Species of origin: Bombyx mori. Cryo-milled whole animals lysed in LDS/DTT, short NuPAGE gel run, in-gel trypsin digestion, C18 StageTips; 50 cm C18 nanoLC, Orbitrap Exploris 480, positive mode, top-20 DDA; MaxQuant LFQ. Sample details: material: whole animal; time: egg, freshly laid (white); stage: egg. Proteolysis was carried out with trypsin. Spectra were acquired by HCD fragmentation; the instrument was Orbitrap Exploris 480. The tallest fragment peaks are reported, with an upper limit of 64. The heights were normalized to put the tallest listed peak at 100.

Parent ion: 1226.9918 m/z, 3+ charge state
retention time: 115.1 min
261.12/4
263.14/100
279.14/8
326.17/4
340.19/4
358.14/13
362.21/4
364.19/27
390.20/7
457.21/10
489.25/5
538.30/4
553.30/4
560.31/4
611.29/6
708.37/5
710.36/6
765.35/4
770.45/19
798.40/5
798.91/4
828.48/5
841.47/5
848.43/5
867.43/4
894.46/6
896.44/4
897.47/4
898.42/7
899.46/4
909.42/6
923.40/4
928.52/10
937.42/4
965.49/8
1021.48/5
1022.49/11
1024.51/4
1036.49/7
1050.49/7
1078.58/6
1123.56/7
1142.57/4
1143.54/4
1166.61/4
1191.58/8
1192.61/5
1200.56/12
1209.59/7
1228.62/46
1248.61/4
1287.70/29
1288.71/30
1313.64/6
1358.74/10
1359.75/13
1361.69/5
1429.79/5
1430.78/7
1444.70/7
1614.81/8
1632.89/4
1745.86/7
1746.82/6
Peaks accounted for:
y_4	390.20
y_6	560.31
y_8	770.45
y_9	841.47
y_10	928.52
y_13	1287.70
y_14	1358.74
y_15	1429.79
b_7	708.37
b_8	894.46
b_9	965.49
b_10	1078.58
internal PLAVGD	553.30
y_13 isotope	1288.71
y_14 isotope	1359.75
Proposed peptide: GAHSLLEWALSTAEAGVVLAATTAAPYVSAPLAVGDAK (confidence 90%)
Formula: C166H264N42O52
Calculated mass: 3677.9305 Da
Precursor mass error: +6.3 ppm
Intensity explained: 27%
Cleavages seen: 12 of 37
Precursor neutral mass: 3677.954 Da